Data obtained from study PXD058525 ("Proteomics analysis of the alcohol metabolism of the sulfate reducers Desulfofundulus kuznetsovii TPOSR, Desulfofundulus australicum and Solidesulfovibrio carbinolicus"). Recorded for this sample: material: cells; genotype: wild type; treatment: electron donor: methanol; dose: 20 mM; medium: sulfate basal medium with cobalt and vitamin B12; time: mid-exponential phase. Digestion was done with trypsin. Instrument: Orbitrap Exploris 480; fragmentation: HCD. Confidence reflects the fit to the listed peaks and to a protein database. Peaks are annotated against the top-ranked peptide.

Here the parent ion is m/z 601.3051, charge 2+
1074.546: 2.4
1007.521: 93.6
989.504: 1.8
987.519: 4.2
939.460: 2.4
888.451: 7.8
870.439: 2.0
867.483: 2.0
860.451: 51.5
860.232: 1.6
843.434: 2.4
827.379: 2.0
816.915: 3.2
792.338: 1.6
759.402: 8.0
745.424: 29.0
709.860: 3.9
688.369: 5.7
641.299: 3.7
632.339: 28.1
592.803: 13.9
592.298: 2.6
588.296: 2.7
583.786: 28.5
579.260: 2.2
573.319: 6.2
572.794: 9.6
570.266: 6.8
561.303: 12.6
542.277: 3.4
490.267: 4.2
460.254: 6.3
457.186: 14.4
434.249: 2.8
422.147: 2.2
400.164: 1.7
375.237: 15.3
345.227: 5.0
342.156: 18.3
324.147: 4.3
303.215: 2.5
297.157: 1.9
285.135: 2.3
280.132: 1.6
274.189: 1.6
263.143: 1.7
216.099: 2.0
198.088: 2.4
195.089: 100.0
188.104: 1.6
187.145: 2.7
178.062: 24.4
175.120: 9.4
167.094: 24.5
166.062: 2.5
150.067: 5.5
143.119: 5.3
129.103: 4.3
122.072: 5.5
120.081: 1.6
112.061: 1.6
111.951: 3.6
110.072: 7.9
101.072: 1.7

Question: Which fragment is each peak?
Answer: 175.120 (y1 +R) | 274.189 (y2 +V) | 375.237 (y3 +T) | 490.267 (y4 +D) | 561.303 (y5 +A) | 632.339 (y6 +A) | 745.424 (y7 +L) | 860.451 (y8 +D) | 1007.521 (y9 +F) | 572.794 (y10++ +H) | 195.089 (b2 +GH) | 342.156 (b3 +F) | 457.186 (b4 +D) | 570.266 (b5 +L) | 827.379 (b8 +AAD) | 989.504 (y9-H2O) | 324.147 (b3-H2O) | 167.094 (a2) | 542.277 (a5) | 592.298 (prec-H2O++) | 285.135 (int. HF) | 400.164 (int. HFD) | 110.072 (H immonium) | 120.081 (F immonium)

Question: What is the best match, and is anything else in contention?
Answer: GHFDLAADTVR (confidence 0.99)

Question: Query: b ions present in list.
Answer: b2, b3, b4, b5 and b8.

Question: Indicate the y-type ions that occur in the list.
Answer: y1, y2, y3, y4, y5, y6, y7, y8, y9 and y10.

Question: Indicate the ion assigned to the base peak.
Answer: The m/z 195.089 peak is b2, meaning the first 2 residues (GH), charge 1+.

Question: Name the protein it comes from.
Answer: Phage tail protein (C3Y92_18345, A0A4P6HP90, Solidesulfovibrio carbinolicus), residues 16 to 26.